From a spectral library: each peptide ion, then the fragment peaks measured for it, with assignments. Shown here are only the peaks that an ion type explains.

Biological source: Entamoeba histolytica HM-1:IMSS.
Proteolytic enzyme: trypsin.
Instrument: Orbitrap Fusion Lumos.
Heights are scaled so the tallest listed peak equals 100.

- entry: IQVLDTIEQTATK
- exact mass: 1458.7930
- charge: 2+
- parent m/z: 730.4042
  185.165=6.3% (int. VL-CO)
  197.128=3.0% (int. TI-H2O)
  200.139=7.1% (int. QV-CO)
  213.160=4.6% (int. VL)
  214.155=4.0% (a2)
  215.139=2.5% (int. TI)
  217.082=3.0% (int. DT)
  225.123=20.5% (b2-NH3)
  228.134=6.2% (int. QV)
  229.118=3.3% (int. LD)
  242.150=100.0% (b2)
  248.160=4.8% (y2)
  312.155=3.5% (int. LDT-H2O)
  319.197=4.1% (y3)
  324.191=2.6% (b3-NH3)
  330.166=2.6% (int. LDT)
  341.218=29.2% (b3)
  420.245=9.5% (y4)
  429.236=2.4% (int. VLDT)
  530.289=2.8% (y5-H2O)
  548.304=9.9% (y5)
  659.336=2.8% (y6-H2O)
  664.858=5.9% (y12-H2O 2+)
  677.346=18.4% (y6)
  790.430=9.1% (y7)
  891.481=17.2% (y8)
  988.493=4.3% (y9-H2O)
  1006.504=38.0% (y9)
  1101.576=4.7% (y10-H2O)
  1119.587=44.8% (y10)
  1200.648=5.5% (y11-H2O)
  1218.657=53.3% (y11)
  1329.690=5.5% (y12-NH3)
Assignment confidence: 99%

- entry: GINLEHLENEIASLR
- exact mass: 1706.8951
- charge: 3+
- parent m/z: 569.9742
  158.093=9.3% (y1-NH3)
  171.113=40.7% (b2)
  173.128=14.5% (int. SL-CO)
  175.119=39.2% (y1)
  200.139=21.3% (int. IN-CO)
  201.124=16.5% (int. SL)
  228.135=12.2% (int. IN)
  244.093=7.2% (int. EN)
  251.151=8.8% (int. HL)
  267.108=9.6% (int. EH)
  285.154=10.2% (b3)
  375.235=17.4% (y3)
  380.193=12.2% (int. LEH)
  446.272=100.0% (y4)
  494.236=14.3% (int. NLEH)
  559.355=33.1% (y5)
  591.318=32.1% (y10 2+)
  646.834=9.2% (y11-H2O 2+)
  655.842=8.9% (y11 2+)
  664.341=12.2% (b6)
  688.398=11.8% (y6)
  760.893=15.7% (y13-NH3 2+)
  769.403=16.3% (y13 2+)
  802.441=21.3% (y7)
  931.480=32.7% (y8)
  1044.570=31.2% (y9)
  1181.623=8.4% (y10)
Assignment confidence: 99%

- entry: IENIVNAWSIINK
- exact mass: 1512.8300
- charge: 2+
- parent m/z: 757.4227
  159.092=10.0% (Imm-W)
  173.128=6.2% (int. SI-CO)
  183.113=9.1% (int. SI-H2O)
  185.165=4.4% (int. IV-CO)
  200.139=49.6% (int. NI-CO)
  201.124=14.3% (int. SI)
  213.160=4.9% (int. IV)
  215.139=44.9% (a2)
  226.082=8.1% (int. EN-H2O)
  228.134=25.1% (int. NI)
  243.134=66.7% (b2)
  244.093=22.3% (int. EN)
  244.129=5.8% (y2-NH3)
  261.156=32.7% (y2)
  285.155=5.7% (int. VNA)
  327.203=7.7% (int. NIV)
  339.166=8.0% (b3-H2O)
  357.177=100.0% (b3)
  372.168=5.3% (int. NAW)
  374.240=25.2% (y3)
  442.267=21.1% (a4)
  456.245=6.4% (int. ENIV)
  459.198=5.6% (int. NAWS)
  470.262=15.1% (b4)
  487.324=13.4% (y4)
  574.356=27.0% (y5)
  760.435=26.2% (y6)
  831.472=20.0% (y7)
  928.491=5.1% (y8-NH3)
  945.515=60.1% (y8)
  1027.560=5.4% (y9-NH3)
  1044.583=65.9% (y9)
  1157.668=11.4% (y10)
  1271.711=19.0% (y11)
  1400.744=4.9% (y12)
Assignment confidence: 99%

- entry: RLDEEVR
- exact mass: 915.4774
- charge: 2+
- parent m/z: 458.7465
  102.055=27.7% (Imm-E)
  112.087=14.9% (Imm-R-NH3)
  157.108=7.5% (y1-H2O)
  158.092=19.1% (y1-NH3)
  175.119=58.7% (y1)
  257.160=6.8% (y2-NH3)
  259.092=6.8% (int. EE)
  270.192=7.3% (b2)
  274.187=100.0% (y2)
  385.218=29.4% (b3)
  403.230=7.1% (y3)
  450.231=59.7% (precursor-NH3 2+)
  514.262=20.8% (b4)
  532.270=24.6% (y4)
  615.308=27.0% (a5)
  626.278=16.2% (b5-NH3)
  643.304=79.1% (b5)
  647.299=12.7% (y5)
  714.378=12.1% (a6)
  742.371=14.2% (b6)
  760.380=24.9% (y6)
Assignment confidence: 99%

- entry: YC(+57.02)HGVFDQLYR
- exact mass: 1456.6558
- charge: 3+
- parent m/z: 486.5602
  158.092=13.8% (y1-NH3)
  175.119=68.0% (y1)
  195.087=20.3% (int. HG)
  235.108=12.6% (int. FD-CO)
  244.093=25.1% (int. DQ)
  263.103=19.7% (int. FD)
  294.156=10.9% (int. HGV)
  298.097=18.3% (int. C(+57.02)H)
  321.156=26.1% (y2-NH3)
  338.182=100.0% (y2)
  355.118=13.8% (int. C(+57.02)HG)
  434.239=8.5% (y3-NH3)
  440.177=10.3% (b7 2+)
  451.267=84.9% (y3)
  454.189=15.1% (int. C(+57.02)HGV)
  461.161=19.3% (b3)
  518.181=41.6% (b4)
  562.298=83.7% (y4-NH3)
  579.325=62.0% (y4)
  589.255=33.2% (a5)
  617.250=54.3% (b5)
  677.324=22.4% (y5-NH3)
  694.351=61.6% (y5)
  764.316=15.6% (b6)
  841.421=19.4% (y6)
  879.345=15.1% (b7)
  997.509=9.0% (y8)
Assignment confidence: 99%